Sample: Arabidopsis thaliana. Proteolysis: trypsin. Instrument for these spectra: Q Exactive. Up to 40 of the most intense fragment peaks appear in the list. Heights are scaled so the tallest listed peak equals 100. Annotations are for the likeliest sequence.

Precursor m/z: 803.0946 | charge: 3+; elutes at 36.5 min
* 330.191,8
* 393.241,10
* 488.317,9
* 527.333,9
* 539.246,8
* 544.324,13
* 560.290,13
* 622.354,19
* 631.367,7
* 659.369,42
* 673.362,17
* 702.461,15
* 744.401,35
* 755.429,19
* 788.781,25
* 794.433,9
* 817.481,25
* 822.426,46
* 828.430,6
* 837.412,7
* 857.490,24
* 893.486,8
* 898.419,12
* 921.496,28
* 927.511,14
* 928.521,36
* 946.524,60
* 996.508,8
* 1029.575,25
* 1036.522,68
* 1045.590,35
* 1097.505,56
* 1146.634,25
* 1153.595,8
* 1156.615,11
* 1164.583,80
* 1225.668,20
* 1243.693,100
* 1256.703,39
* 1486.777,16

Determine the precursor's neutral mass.
Result 2406.262 Da; calc: (m/z − 1.00728) × 3.

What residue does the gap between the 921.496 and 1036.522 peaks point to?
They sit 115.026 apart, and that matches aspartate (D) (residue mass 115.027).

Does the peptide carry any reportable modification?
No, there is none to report.

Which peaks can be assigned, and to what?
488.317 is y4 | 560.290 is b4 | 622.354 is y11 2+ | 631.367 is a5 | 659.369 is b5 | 702.461 is y6 | 794.433 is a6 | 817.481 is y7 | 822.426 is b6 | 921.496 is b7 | 928.521 is y8-H2O | 946.524 is y8 | 1036.522 is b8 | 1045.590 is y9 | 1146.634 is y10 | 1164.583 is b9 | 1225.668 is y11-H2O | 1243.693 is y11 | 1486.777 is y13

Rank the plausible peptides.
RFQQVYVDQPTVEDTISILR, 99%

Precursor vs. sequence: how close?
Referenced to the computed m/z of 803.0921, the error is +3.2 ppm.

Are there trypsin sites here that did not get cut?
The missed-cleavage count is 1, with no cut after R1.

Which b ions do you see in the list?
b4, b5, b6, b7, b8 and b9.

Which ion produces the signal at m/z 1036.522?
m/z 1036.522: b8, the first 8 residues (RFQQVYVD), charge 1+.